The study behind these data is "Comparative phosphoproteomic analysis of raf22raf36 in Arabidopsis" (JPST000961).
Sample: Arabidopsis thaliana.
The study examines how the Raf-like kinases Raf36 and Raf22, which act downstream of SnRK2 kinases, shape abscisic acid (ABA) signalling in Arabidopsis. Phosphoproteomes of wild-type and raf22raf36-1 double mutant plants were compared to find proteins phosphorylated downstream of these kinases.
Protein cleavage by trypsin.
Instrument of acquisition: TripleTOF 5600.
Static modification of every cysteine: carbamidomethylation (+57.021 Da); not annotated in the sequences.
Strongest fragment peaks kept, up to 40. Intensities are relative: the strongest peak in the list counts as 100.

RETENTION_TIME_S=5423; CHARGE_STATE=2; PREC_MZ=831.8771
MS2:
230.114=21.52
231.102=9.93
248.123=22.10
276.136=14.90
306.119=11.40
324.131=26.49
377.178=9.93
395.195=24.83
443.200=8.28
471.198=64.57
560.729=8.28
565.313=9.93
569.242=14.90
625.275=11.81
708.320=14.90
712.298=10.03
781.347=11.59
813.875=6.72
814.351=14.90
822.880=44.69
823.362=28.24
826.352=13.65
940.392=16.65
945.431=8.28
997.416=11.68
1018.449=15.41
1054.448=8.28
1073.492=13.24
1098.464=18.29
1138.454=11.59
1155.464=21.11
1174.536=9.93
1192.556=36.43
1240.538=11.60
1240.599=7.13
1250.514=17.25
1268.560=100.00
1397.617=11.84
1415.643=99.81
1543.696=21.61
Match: HADFPGSNNGTGLFQT (secure, 99%)
Mods: none | Molecular formula: C72H103N21O25 | Theoretical neutral mass: 1661.7434 Da | Backbone bonds with an ion: 12 of 15 | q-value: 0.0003 | Taxon: Arabidopsis thaliana | Termini: one end was not made by the enzyme
Annotated peaks:
m/z 248.123: y2
m/z 395.195: y3
m/z 1192.556: y12
m/z 324.131: b3
m/z 471.198: b4
m/z 625.275: b6
m/z 712.298: b7
m/z 826.352: b8
m/z 940.392: b9
m/z 997.416: b10
m/z 1098.464: b11
m/z 1155.464: b12
m/z 1268.560: b13
m/z 1415.643: b14
m/z 708.320: b14^2
m/z 1543.696: b15
m/z 230.114: y2-18
m/z 231.102: y2-17
m/z 377.178: y3-18
m/z 1174.536: y12-18
m/z 306.119: b3-18
m/z 1138.454: b12-17
m/z 569.242: b12-18^2
m/z 1397.617: b14-18
m/z 822.880: precursor-18^2
m/z 823.362: precursor-17^2
m/z 276.136: int. FQ